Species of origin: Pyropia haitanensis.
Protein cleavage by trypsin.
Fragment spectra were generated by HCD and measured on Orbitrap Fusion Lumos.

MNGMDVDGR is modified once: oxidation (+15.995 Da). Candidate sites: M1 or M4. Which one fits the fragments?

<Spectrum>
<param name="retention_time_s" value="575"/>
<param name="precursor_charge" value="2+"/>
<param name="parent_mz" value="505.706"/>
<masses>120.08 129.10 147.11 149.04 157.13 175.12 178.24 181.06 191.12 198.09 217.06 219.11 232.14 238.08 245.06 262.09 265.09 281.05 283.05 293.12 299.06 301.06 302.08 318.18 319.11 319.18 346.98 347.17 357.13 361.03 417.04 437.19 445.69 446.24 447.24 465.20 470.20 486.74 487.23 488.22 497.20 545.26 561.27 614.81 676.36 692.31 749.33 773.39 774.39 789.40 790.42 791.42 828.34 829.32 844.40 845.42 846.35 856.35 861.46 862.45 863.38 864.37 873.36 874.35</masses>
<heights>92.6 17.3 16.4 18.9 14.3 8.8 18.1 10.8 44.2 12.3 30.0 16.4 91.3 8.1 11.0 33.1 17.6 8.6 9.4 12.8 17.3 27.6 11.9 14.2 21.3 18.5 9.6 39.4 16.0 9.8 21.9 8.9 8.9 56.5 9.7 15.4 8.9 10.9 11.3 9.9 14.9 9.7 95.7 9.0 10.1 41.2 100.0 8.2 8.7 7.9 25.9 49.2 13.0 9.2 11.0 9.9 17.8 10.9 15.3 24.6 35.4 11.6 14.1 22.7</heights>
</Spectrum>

Placement on M1 fits b2+ at 262.09, y6+ at 692.31 and y7+ at 749.33; placement on M4 does not. The modified residue is M1: M(ox)NGMDVDGR.

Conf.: 99%
Peak assignments: 749.33 = y7+, 561.27 = y5+, 232.14 = y2+, 446.24 = y4+, 692.31 = y6+, 347.17 = y3+, 262.09 = b2+, 319.11 = b3+, 846.35 = y8-NH3+, 198.09 = b2-CH4SO+, 302.08 = b3-NH3+, 245.06 = b2-NH3+, 175.12 = y1+